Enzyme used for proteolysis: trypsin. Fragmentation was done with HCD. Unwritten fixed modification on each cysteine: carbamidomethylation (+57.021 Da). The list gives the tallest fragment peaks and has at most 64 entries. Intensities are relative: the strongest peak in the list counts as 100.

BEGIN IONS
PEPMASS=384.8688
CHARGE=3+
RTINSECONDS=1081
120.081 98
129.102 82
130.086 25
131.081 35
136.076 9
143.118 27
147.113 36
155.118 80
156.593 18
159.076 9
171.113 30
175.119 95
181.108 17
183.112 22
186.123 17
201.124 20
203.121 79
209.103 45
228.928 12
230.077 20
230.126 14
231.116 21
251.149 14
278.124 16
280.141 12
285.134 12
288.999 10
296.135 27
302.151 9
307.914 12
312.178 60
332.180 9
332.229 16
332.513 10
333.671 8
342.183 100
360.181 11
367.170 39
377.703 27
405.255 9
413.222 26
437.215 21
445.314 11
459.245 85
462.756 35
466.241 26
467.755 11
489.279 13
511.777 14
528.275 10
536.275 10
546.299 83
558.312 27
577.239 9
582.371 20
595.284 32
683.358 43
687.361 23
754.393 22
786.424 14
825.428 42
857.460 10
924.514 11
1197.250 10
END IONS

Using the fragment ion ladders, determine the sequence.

The precursor at m/z 384.8688, charge 3+, has a neutral mass of 1151.585 Da.

The y-ion series, read from the C-terminus, with a start of 19.018 (water plus a proton):
y1 175.119: +156.101 = R
y2 312.178: +137.059 = H
y3 459.245: +147.067 = F
y4 558.312: +99.067 = V
y5 687.361: +129.049 = E
y6 786.424: +99.063 = V
y7 857.460: +71.036 = A
MH+ exceeds the last y ion by 295.13, corresponding to a gap of unknown composition

b-ion ladder, read starting at the N-terminus, from a single proton (1.007):
b2 159.076: +158.069 = a gap, perhaps A + S, or G + T
b3 296.135: +137.059 = H
b4 367.170: +71.035 = A
b5 466.241: +99.071 = V
b6 595.284: +129.043 = E

So far the sequence reads <gap 158.069>HAVEVFHR, with masses in place of the unread parts.

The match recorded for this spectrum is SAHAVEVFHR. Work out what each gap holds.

The gap of 158.069 is SA, calculated 158.069.
Whole peptide: calculated 1151.584 Da, measured 1151.585.

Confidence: 99%
Interpreted peaks:
120.08  F immonium
175.12  y1
459.25  y3
312.18  y2
367.17  b4
131.08  a2
595.28  b6
296.14  b3
558.31  y4
466.24  b5
687.36  y5
437.22  int(HAVE)
156.59  y2++
278.12  b3-H2O
230.13  y3++
786.42  y6
280.14  int(AHA)
332.51  y8+++ 13C
857.46  y7
159.08  b2
332.18  y8+++